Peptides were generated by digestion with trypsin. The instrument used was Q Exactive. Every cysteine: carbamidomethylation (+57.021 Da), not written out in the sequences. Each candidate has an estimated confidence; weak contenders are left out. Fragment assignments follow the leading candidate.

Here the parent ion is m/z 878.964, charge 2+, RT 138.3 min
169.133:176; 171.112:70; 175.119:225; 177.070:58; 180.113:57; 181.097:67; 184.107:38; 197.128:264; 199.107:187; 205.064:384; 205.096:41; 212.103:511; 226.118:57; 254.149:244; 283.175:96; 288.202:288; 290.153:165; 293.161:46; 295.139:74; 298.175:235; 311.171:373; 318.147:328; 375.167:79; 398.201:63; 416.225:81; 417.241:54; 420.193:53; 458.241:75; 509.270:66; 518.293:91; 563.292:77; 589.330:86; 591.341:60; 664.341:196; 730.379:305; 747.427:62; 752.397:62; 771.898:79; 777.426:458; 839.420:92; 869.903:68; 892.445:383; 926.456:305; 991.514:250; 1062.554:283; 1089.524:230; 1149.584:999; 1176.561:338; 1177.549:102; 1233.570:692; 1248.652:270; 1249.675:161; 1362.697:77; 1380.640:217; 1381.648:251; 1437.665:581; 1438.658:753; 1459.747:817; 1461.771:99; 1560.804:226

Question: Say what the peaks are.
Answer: 175.119: y1, 416.225: y4, 563.292: y5, 664.341: y6, 777.426: y7, 892.445: y8, 991.514: y9, 1062.554: y10, 1149.584: y11, 1248.652: y12, 1362.697: y13, 1459.747: y14, 730.379: y14 2+, 1560.804: y15, 197.128: b2, 298.175: b3, 509.270: b5, 771.898: y15-H2O 2+, 169.133: a2, 171.112: AV internal, 181.097: PT-H2O internal, 184.107: PN-CO internal, 199.107: PT internal, 205.096: FG internal, 212.103: PN internal, 311.171: PNV internal, 398.201: PNVS internal

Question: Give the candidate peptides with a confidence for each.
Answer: VPTPNVSAVDLTFGPSR
Conf.: 0.99

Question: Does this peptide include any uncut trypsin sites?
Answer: Missed cleavages: none.